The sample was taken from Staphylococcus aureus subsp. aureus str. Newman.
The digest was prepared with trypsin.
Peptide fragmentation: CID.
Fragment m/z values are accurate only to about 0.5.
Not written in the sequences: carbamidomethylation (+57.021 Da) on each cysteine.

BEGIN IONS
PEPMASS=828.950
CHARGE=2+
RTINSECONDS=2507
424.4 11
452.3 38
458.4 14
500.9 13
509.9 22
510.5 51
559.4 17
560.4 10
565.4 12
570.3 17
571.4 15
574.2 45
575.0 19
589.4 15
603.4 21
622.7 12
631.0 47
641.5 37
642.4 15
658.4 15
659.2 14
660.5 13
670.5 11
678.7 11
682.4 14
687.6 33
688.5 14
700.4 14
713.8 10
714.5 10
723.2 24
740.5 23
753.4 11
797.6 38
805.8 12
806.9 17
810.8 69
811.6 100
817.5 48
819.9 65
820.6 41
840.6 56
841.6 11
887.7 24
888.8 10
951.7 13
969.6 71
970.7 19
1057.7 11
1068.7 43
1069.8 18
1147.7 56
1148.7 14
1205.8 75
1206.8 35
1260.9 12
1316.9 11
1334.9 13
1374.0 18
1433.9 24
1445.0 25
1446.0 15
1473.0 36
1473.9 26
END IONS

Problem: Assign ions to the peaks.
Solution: 510.5 [y4]; 753.4 [y6]; 840.6 [y7]; 969.6 [y8]; 1068.7 [y9]; 1205.8 [y10]; 603.4 [y10(2+)]; 1334.9 [y11]; 1433.9 [y12]; 452.3 [b4]; 589.4 [b5]; 688.5 [b6]; 817.5 [b7]; 509.9 [b9(2+)]; 1147.7 [b10]; 1260.9 [b11]; 631.0 [b11(2+)]; 1374.0 [b12]; 687.6 [b12(2+)]; 1473.0 [b13]; 951.7 [y8-H2O]; 670.5 [b6-H2O]; 424.4 [a4]; 660.5 [a6]; 819.9 [precursor-H2O(2+)]; 841.6 [y7 13C]; 970.7 [y8 13C]; 1069.8 [y9 13C]; 1148.7 [b10 13C]; 1206.8 [y10 13C]; 1473.9 [b13 13C]

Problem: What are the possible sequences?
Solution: GR(+10)VEHVESNEILVR(+10) (secure)

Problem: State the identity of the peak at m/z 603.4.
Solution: The signal at m/z 603.4 is annotated y10(2+): the last 10 residues (HVESNEILVR), charge 2+.

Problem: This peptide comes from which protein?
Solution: DNA-directed RNA polymerase subunit beta (rpoB, A6QEJ4), residues 679 to 692.

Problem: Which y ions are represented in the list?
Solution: y4, y6, y7, y8, y9, y10, y11 and y12.